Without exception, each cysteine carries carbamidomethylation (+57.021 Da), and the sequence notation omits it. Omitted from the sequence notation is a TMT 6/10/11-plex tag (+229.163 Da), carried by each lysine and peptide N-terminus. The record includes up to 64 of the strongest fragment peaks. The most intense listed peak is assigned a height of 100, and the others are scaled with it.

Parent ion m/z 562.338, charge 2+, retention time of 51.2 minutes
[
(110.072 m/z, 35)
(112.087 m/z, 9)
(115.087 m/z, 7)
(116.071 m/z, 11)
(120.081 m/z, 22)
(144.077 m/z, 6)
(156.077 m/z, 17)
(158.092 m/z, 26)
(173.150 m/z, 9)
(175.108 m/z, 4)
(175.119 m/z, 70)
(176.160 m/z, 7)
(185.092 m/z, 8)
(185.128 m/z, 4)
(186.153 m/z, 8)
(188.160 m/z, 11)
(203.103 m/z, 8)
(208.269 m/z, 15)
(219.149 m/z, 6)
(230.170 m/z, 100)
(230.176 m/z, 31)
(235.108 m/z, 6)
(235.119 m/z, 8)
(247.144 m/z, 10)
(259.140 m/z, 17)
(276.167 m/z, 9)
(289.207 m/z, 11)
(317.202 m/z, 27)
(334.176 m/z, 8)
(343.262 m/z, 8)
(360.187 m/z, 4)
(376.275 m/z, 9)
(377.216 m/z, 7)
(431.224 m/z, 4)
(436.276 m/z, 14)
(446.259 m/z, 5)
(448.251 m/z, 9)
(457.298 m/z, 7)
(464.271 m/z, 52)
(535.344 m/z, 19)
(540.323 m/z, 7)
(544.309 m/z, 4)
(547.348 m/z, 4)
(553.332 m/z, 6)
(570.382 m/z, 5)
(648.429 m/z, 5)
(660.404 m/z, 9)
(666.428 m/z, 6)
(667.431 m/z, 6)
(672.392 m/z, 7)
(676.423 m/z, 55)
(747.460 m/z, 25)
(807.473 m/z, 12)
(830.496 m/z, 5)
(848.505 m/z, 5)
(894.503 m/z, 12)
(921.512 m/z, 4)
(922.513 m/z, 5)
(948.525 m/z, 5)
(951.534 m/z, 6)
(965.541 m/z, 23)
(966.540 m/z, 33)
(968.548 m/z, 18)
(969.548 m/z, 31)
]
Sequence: SFVIATTR 99%
Mods: only the fixed ones
Theoretical neutral mass: 1122.6600 Da
Intensity explained: 61%
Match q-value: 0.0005
Protein: Vacuolar protein sorting-associated protein 18 homolog (VPS18, Q9P253)
Position in protein: 218-225
Fragment ions: 175.119 (y1), 276.167 (y2), 377.216 (y3), 448.251 (y4), 660.404 (y6), 807.473 (y7), 317.202 (b1), 464.271 (b2), 676.423 (b4), 747.460 (b5), 848.505 (b6), 158.092 (y1-NH3), 259.140 (y2-NH3), 360.187 (y3-NH3), 431.224 (y4-NH3), 544.309 (y5-NH3), 446.259 (b2-H2O), 830.496 (b6-H2O), 289.207 (a1), 436.276 (a2), 535.344 (a3), 648.429 (a4), 553.332 (precursor-H2O++), 175.108 (internal TT-CO), 185.092 (internal TT-H2O), 185.128 (internal IA), 203.103 (internal TT), 219.149 (internal FV-CO), 247.144 (internal FV), 112.087 (imm. R-NH3), 120.081 (imm. F), 230.170 (whole tag)

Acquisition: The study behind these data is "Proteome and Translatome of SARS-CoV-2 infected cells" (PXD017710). The specimen is from Homo sapiens. Experimental condition: run type: fraction series; material: cells; fraction: 7. Protease for the digest: trypsin. MS/MS on Q Exactive HF, fragmentation by HCD.